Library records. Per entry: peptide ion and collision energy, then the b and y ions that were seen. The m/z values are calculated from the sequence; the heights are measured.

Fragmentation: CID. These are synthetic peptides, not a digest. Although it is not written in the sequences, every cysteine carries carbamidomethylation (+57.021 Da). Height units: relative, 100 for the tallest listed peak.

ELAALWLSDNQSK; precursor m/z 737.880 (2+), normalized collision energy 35
234.145	3	y2
243.134	2	b2
314.171	4	b3
339.656	5	y6++
362.203	2	y3
385.208	9	b4
476.246	10	y4
498.292	22	b5
545.780	2	y9++
581.299	2	y10++
591.273	28	y5
616.817	6	y11++
678.305	85	y6
684.372	36	b6
791.389	76	y7
797.456	37	b7
884.488	14	b8
977.469	100	y8
999.515	6	b9
1090.553	24	y9
1113.557	3	b10
1161.590	10	y10
1232.627	7	y11
1241.616	7	b11
1328.648	4	b12

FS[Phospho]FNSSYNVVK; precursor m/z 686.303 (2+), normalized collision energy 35
246.181	31	y2
315.074	21	b2
345.250	20	y3
355.198	6	y6++
398.714	2	y7++
455.735	21	y8++
459.293	59	y4
462.142	12	b3
529.269	25	y9++
576.185	29	b4
612.768	26	y10++
622.356	92	y5
663.217	46	b5
709.388	83	y6
750.249	7	b6
796.420	99	y7
910.463	100	y8
913.313	4	b7
1027.356	7	b8
1057.531	61	y9
1126.424	23	b9
1224.530	14	y10
1225.493	25	b10

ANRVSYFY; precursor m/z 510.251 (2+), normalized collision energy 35
182.081	28	y1
329.150	35	y2
342.188	8	b3
419.714	20	b7++
441.257	12	b4
474.732	5	y7++
492.213	22	y3
528.289	16	b5
579.245	5	y4
678.313	6	y5
691.352	43	b6
834.414	2	y6
838.421	100	b7

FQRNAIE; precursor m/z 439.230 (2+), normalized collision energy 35
148.060	39	y1
261.145	14	y2
276.134	11	b2
309.161	5	b5++
332.182	1	y3
365.696	71	y6++
432.235	9	b3
546.278	4	b4
602.326	18	y5
617.315	25	b5
730.399	100	b6

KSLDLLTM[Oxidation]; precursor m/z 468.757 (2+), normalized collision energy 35
166.053	28	y1
216.134	1	b2
267.101	81	y2
329.218	8	b3
380.185	47	y3
386.234	1	b7++
444.245	18	b4
493.269	15	y4
557.329	50	b5
608.296	11	y5
670.413	100	b6
721.380	3	y6
771.461	61	b7
808.412	3	y7

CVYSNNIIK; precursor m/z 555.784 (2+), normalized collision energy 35
244.166	3	y4++
260.106	31	b2
344.703	1	y6++
373.281	2	y3
423.170	9	b3
426.235	4	y7++
475.769	2	y8++
487.324	3	y4
510.202	4	b4
601.367	7	y5
688.399	26	y6
738.288	2	b6
851.462	100	y7
950.531	1	y8
964.456	5	b8

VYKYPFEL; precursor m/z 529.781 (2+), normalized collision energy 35
261.145	3	y2
263.139	26	b2
391.234	9	b3
398.716	2	y6++
399.713	5	b6++
408.213	3	y3
464.234	48	b7++
480.247	3	y7++
505.266	14	y4
554.297	10	b4
651.350	3	b5
668.329	30	y5
796.424	100	y6
798.419	17	b6
927.461	21	b7
959.487	17	y7

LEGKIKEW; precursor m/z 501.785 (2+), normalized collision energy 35
205.097	63	y1
243.134	17	b2
271.171	3	b5++
300.155	8	b3
334.140	12	y2
335.218	7	b6++
352.211	2	y5++
399.740	29	b7++
428.250	53	b4
445.243	10	y7++
462.235	5	y3
541.334	42	b5
575.319	54	y4
669.429	32	b6
798.472	100	b7

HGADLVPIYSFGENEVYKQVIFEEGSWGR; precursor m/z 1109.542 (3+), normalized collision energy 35
381.152	3	b4
494.236	4	b5
562.273	4	y5
593.304	23	b6
691.316	4	y6
718.370	1	y12++
799.902	2	y13++
803.441	2	b8
815.381	3	b15++
820.358	4	y7
849.436	1	y14++
913.957	1	y15++
966.504	3	b9
967.427	13	y8
970.979	4	y16++
1035.500	2	y17++
1053.536	3	b10
1064.011	2	y18++
1074.523	4	b19++
1080.511	11	y9
1137.545	3	y19++
1179.579	6	y10
1180.600	7	b21++
1200.605	1	b11
1254.134	1	b22++
1262.593	5	y21++
1307.638	9	y11
1318.655	2	b23++
1367.661	100	y23++
1386.669	2	b13
1417.195	14	y24++
1435.733	3	y12
1473.737	10	y25++
1531.251	8	y26++
1566.769	10	y27++
1576.754	1	b28++
1595.280	10	y28++
1598.796	4	y13
1629.754	2	b15
1697.865	1	y14
1728.823	2	b16
1891.886	2	b17

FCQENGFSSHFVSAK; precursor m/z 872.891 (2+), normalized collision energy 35
305.182	33	y3
308.106	19	b2
404.250	50	y4
431.725	17	y8++
436.165	14	b3
505.259	6	y9++
533.769	6	y10++
551.319	47	y5
565.208	33	b4
590.791	14	y11++
597.735	8	b10++
655.312	17	y12++
671.269	6	b11++
679.250	33	b5
688.378	67	y6
719.341	28	y13++
720.804	17	b12++
736.272	22	b6
775.410	53	y7
799.838	39	b14++
862.442	100	y8
883.340	6	b7
970.372	22	b8
1009.510	28	y9
1057.404	11	b9
1066.532	69	y10
1180.575	86	y11
1194.463	25	b10
1309.617	36	y12
1341.532	33	b11
1437.676	17	y13
1440.600	72	b12
1527.632	6	b13
1597.706	25	y14
1598.669	14	b14

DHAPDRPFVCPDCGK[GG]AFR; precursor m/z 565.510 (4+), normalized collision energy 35
175.119	9	y1
197.116	4	y3++
211.095	5	b4++
212.459	3	y4+++
231.442	3	b6+++
253.093	46	b2
263.793	2	b7+++
268.609	2	b5++
312.816	4	b8+++
318.185	12	y4++
322.187	24	y2
323.152	9	y7+++
324.130	36	b3
345.838	5	b9+++
346.696	17	y5++
355.503	6	y8+++
393.224	62	y3
395.186	10	b7++
399.182	7	b10+++
408.846	13	y9+++
421.183	7	b4
426.711	57	y6++
431.533	10	b11+++
441.869	13	y10+++
468.720	16	b8++
469.875	22	b12+++
484.224	16	y7++
490.892	21	y11+++
518.254	42	b9++
523.243	13	y12+++
532.751	95	y8++
536.210	8	b5
542.226	25	b14+++
575.277	20	y13+++
598.269	53	b10++
613.619	37	y14+++
622.939	13	b15+++
635.362	37	y4
645.970	80	y15+++
646.796	63	b11++
662.300	19	y10++
669.649	74	y16+++
692.384	65	y5
695.640	43	b17+++
704.309	100	b12++
715.335	47	y17+++
735.834	14	y11++
784.324	33	b13++
789.364	8	b7
812.835	19	b14++
852.414	23	y6
862.411	5	y13++
919.925	10	y14++
933.904	4	b15++
936.432	3	b8
967.441	4	y7
968.451	3	y15++
969.423	1	b16++
1035.501	3	b9
1064.494	12	y8

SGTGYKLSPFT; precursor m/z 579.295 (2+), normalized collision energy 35
246.108	4	b3
267.134	4	y2
303.130	2	b4
364.187	63	y3
428.234	1	y7++
446.232	13	b9++
451.219	15	y4
466.193	12	b5
507.269	19	y9++
519.766	67	b10++
535.779	2	y10++
564.303	7	y5
594.288	6	b6
692.398	16	y6
707.372	17	b7
794.404	100	b8
855.461	12	y7
891.457	3	b9
912.483	18	y8
1013.530	2	y9
1038.526	28	b10

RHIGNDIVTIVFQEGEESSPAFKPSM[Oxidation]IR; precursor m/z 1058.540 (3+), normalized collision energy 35
347.175	9	b6++
374.213	2	y6++
403.717	5	b7++
453.251	9	b8++
464.273	2	b4
483.266	2	y8++
503.775	14	b9++
522.270	4	y4
531.792	16	y9++
560.317	9	b10++
575.308	5	y10++
578.316	4	b5
609.851	25	b11++
619.323	100	y5
683.385	45	b12++
693.343	43	b6
747.418	45	y6
776.377	21	y14++
806.427	20	b7
811.936	34	b14++
840.898	16	y15++
894.487	25	y7
904.968	23	b16++
905.495	48	b8
965.524	7	y8
969.489	46	b17++
978.462	25	y17++
1006.543	18	b9
1013.005	16	b18++
1027.996	38	y18++
1062.576	2	y9
1084.538	16	y19++
1119.627	54	b10
1140.566	36	b21++
1149.609	20	y10
1184.596	7	y21++
1214.101	12	b22++
1218.695	70	b11
1236.641	20	y11
1241.138	27	y22++
1278.148	66	b23++
1298.652	5	y23++
1355.673	4	y24++
1365.764	39	b12
1370.190	9	b25++
1440.726	16	y26++
1443.708	14	b26++
1493.822	11	b13
1494.726	18	y13
1500.250	18	b27++
1509.255	9	y27++
1551.747	14	y14
1622.865	14	b14
1679.886	4	b15
1680.790	7	y15
1808.929	7	b16
1937.972	2	b17
1955.917	7	y17

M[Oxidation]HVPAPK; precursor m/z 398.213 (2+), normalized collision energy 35
147.113	8	y1
244.166	48	y2
276.634	16	b5++
285.102	52	b2
315.203	8	y3
324.695	16	y6++
384.170	100	b3
412.255	94	y4
481.223	2	b4
511.324	70	y5
552.260	44	b5
648.383	12	y6
649.313	16	b6